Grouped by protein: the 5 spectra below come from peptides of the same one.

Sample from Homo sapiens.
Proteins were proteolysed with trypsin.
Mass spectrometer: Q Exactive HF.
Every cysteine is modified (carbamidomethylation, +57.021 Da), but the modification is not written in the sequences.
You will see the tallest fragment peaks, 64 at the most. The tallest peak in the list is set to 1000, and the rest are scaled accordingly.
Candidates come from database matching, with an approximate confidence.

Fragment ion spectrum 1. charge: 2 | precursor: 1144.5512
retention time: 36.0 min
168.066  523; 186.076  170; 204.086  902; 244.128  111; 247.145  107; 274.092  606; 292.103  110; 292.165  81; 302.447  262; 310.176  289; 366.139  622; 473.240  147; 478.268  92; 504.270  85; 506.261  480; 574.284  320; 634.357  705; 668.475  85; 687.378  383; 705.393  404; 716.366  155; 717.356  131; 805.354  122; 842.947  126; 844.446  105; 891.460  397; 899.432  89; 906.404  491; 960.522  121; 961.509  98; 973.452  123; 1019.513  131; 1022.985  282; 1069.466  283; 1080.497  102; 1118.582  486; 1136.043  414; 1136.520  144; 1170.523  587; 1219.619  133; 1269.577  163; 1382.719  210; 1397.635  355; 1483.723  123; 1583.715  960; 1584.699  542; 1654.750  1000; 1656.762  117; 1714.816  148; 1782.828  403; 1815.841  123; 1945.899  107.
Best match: KDVYKAGEQVTYTCATYYK, confident
Fragment assignments:
- b2, 244.128
- y2-H2O, 292.165
- y2, 310.176
- y3, 473.240
- a4, 478.268
- b4, 506.261
- y4, 574.284
- b5, 634.357
- b6-H2O, 687.378
- b6, 705.393
- y6, 805.354
- b8, 891.460
- b16-H2O(2+), 899.432
- y7, 906.404
- y16(2+), 973.452
- b9, 1019.513
- y17(2+), 1022.985
- y8, 1069.466
- y18(2+), 1080.497
- b10, 1118.582
- p-NH3(2+), 1136.043
- y9, 1170.523
- b11, 1219.619
- y10, 1269.577
- b12, 1382.719
- y11, 1397.635
- b13, 1483.723
- y13, 1583.715
- y14, 1654.750
- b15, 1714.816
- y15, 1782.828
- b16, 1815.841
- y16, 1945.899

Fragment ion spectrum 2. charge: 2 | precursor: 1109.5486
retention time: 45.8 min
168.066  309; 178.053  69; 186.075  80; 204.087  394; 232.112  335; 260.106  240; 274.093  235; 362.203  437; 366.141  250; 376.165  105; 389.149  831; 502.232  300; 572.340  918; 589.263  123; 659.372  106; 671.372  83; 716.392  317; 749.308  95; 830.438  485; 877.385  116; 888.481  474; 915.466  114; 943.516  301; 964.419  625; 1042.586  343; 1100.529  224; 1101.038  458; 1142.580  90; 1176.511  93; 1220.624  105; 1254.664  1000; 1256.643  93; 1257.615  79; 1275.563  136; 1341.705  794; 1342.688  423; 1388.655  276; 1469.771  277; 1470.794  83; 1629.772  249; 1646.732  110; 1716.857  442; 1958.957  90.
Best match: CVEISCKSPDVINGSPISQK, confident
Fragment assignments:
- a2, 232.112
- b2, 260.106
- y3, 362.203
- internal-SCK, 376.165
- b3, 389.149
- b4, 502.232
- y5, 572.340
- b5, 589.263
- y6, 659.372
- y7, 716.392
- y8, 830.438
- b7, 877.385
- y17(2+), 915.466
- y9, 943.516
- b8, 964.419
- y10, 1042.586
- p-H2O(2+), 1100.529
- p-NH3(2+), 1101.038
- b10, 1176.511
- y12, 1254.664
- b11, 1275.563
- y13, 1341.705
- b12, 1388.655
- y14, 1469.771
- b15, 1646.732
- y16, 1716.857
- y18, 1958.957

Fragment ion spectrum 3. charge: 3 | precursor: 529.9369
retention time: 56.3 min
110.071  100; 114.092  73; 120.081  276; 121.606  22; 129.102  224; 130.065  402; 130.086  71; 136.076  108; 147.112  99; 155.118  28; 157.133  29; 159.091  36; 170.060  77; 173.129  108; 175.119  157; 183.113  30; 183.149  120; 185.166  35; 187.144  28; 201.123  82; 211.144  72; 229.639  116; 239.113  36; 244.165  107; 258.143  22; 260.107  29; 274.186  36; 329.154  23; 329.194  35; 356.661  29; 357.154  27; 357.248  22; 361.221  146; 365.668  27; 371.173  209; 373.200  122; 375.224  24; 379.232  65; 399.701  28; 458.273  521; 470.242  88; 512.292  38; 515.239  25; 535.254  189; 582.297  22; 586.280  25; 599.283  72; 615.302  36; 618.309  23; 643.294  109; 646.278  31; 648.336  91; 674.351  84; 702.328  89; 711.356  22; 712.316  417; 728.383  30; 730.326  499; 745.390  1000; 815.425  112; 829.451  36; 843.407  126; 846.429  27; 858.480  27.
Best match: DGRWQSIPLCVEK, confident
Fragment assignments:
- y1-H2O, 129.102
- y1-NH3, 130.086
- y1, 147.112
- immonium W, 159.091
- internal-SI-CO, 173.129
- internal-SI-H2O, 183.113
- internal-IP-CO, 183.149
- internal-SI, 201.123
- internal-IP, 211.144
- y2-H2O, 258.143
- internal-CV, 260.107
- b3, 329.154
- b6-H2O(2+), 356.661
- b6-NH3(2+), 357.154
- b6(2+), 365.668
- internal-PLC, 371.173
- y6(2+), 373.200
- y3, 375.224
- internal-PLCV, 470.242
- b4, 515.239
- y4, 535.254
- internal-PLCVE, 599.283
- a5, 615.302
- b5, 643.294
- y5, 648.336
- a6, 702.328
- b6-H2O, 712.316
- y12-NH3(2+), 728.383
- b6, 730.326
- y6, 745.390
- b7, 843.407
- y7, 858.480

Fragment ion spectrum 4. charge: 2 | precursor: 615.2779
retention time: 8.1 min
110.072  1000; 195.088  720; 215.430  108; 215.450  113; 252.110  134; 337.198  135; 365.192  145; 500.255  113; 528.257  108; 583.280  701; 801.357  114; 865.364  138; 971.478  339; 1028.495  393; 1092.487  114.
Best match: HGGLYHENM[Oxidation]R, confident
Fragment assignments:
- immonium H, 110.072
- b2, 195.088
- b3, 252.110
- a4, 337.198
- b4, 365.192
- b5, 528.257
- p-CH4SO(2+), 583.280
- y6, 865.364
- y9-CH4SO, 1028.495
- y9, 1092.487

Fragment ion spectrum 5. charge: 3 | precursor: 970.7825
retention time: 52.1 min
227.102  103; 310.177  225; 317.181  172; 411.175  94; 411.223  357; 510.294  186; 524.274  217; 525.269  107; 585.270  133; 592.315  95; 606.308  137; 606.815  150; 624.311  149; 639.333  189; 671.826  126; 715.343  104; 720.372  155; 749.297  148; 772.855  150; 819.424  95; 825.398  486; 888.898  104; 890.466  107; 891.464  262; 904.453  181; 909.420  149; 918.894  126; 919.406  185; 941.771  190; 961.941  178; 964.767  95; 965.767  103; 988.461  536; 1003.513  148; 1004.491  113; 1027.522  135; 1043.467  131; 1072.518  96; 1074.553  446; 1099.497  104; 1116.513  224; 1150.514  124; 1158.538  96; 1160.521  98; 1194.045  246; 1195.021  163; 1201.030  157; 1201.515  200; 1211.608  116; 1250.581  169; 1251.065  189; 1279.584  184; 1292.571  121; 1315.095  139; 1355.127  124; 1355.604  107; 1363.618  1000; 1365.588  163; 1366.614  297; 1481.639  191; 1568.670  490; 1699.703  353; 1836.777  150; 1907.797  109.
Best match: SPPEISHGVVAHMSDSYQYGEEVTYK, confident
Fragment assignments:
- internal-PE, 227.102
- y2, 310.177
- y3, 411.223
- y4, 510.294
- b5, 524.274
- b12(2+), 606.308
- b12(2+) iso1, 606.815
- y5, 639.333
- b13(2+), 671.826
- b14(2+), 715.343
- b15(2+), 772.855
- y7, 825.398
- b17-H2O(2+), 888.898
- b9, 904.453
- y24(3+), 909.420
- y15(2+), 918.894
- y25(3+), 941.771
- b18(2+), 961.941
- p-H2O(3+), 964.767
- y8, 988.461
- b10, 1003.513
- b19(2+), 1043.467
- b11, 1074.553
- y9-NH3, 1099.497
- y9, 1116.513
- y20(2+), 1150.514
- y21(2+), 1194.045
- b22(2+), 1201.030
- b12, 1211.608
- b23(2+), 1250.581
- y10, 1279.584
- b24-NH3(2+), 1292.571
- y23(2+), 1315.095
- y24-NH3(2+), 1355.127
- y24(2+), 1363.618
- y11, 1366.614
- y12, 1481.639
- y13, 1568.670
- y14, 1699.703
- y15, 1836.777
- y16, 1907.797

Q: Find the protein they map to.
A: Complement factor H (CFH, P08603).

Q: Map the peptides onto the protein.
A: CVEISCKSPDVINGSPISQK (205-224), HGGLYHENMR (332-341), DGRWQSIPLCVEK (855-867), SPPEISHGVVAHMSDSYQYGEEVTYK (933-958), KDVYKAGEQVTYTCATYYK (1005-1023).

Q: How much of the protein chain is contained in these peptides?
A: 88 out of 1231 residues (7%).